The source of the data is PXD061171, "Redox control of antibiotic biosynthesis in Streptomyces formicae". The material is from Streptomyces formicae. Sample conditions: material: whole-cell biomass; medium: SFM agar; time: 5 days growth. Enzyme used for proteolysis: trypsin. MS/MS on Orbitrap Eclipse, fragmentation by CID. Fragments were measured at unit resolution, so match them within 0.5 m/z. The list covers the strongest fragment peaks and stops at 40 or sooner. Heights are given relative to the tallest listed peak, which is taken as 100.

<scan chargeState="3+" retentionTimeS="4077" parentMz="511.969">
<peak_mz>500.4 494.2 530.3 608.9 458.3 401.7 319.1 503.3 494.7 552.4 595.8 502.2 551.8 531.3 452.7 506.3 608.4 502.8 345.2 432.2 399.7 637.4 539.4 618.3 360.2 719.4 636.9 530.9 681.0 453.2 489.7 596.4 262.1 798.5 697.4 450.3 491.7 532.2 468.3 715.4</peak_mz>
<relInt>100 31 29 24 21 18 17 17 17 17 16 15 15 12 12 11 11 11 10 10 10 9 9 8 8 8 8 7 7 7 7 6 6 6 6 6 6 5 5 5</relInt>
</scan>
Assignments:
y2	262.1
y3	319.1
y4	432.2
b7(2+)	452.7
b8(2+)	502.2
b9(2+)	551.8
b10(2+)	608.4
b11(2+)	637.4
Match: (tmtpro)-LSAEAGAVVIGSR (prob. 90%)
Molecular formula: C60[13C]7H117N17[15N]2O21
Cleavages seen: 5 of 12
Species: Streptomyces formicae
Precursor neutral mass: 1532.885 Da